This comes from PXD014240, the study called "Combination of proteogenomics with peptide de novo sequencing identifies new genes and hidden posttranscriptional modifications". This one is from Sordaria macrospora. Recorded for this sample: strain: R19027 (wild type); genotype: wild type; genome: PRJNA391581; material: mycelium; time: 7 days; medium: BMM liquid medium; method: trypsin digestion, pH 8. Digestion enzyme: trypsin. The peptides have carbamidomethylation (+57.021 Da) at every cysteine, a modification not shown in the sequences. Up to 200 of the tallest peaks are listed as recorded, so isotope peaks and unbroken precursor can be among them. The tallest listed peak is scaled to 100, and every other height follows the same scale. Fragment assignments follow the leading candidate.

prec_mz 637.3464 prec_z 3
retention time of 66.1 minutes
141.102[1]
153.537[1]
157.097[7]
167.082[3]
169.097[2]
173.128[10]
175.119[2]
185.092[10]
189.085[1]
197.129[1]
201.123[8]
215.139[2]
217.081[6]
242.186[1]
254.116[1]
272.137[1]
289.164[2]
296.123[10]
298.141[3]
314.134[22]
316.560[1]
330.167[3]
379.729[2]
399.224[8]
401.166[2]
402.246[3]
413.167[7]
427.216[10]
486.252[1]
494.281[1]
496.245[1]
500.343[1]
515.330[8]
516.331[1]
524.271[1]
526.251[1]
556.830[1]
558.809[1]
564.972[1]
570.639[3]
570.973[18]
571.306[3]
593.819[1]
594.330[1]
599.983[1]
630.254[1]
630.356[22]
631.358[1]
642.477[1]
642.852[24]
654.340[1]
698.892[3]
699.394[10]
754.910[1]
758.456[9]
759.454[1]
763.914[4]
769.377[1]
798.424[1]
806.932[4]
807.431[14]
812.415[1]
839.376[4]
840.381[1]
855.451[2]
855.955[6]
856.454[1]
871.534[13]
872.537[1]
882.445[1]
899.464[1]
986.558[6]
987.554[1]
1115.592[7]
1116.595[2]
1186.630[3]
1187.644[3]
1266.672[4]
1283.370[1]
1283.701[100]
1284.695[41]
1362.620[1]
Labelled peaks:
  175.12 y1
  289.16 y2
  402.25 y3
  515.33 y4
  630.36 y5
  758.46 y6
  379.73 y6^2+
  871.53 y7
  986.56 y8
  1115.59 y9
  1186.63 y10
  593.82 y10^2+
  1283.70 y11
  698.89 y12^2+
  806.93 y14^2+
  855.45 y15^2+
  570.64 y15^3+
  201.12 b2
  272.14 y2-NH3
  1266.67 y11-NH3
  754.91 y13-NH3^2+
  798.42 y14-NH3^2+
  496.25 b5-H2O
  173.13 a2
  141.10 internal PA-CO
  157.10 internal SP-CO
  167.08 internal SP-H2O
  169.10 internal PA
  185.09 internal SP
  217.08 internal SE
  242.19 internal LK
  296.12 internal PSE-H2O
  298.14 internal PAE
  314.13 internal PSE
  330.17 internal SEI
  401.17 internal SPSE
  413.17 internal PAED
  427.22 internal PSEI
  486.25 internal EDLK
  524.27 internal PSEIP
  526.25 internal PAEDL
  516.33 y4 13C
  631.36 y5 13C
  759.45 y6 13C
  872.54 y7 13C
  987.55 y8 13C
  1116.60 y9 13C
  1284.70 y11 13C
Likeliest peptide: ISPSEIPAEDLKDIINR, near certain, 99%
Mods: none | Molecular formula: C83H140N22O29 | Monoisotopic mass: 1909.0157 Da | Precursor mass error: +0.9 ppm | Explained intensity: 76% | Cleavages seen: 14 of 16 | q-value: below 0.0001 | Protein match: Threonine synthase (SMACR_08873, A0A8S8ZFR0) | Position in protein: 83-99 | Organism: Sordaria macrospora | Observed mass: 1909.017 Da | Residues the ladder does not order: I1-S2, S4-E5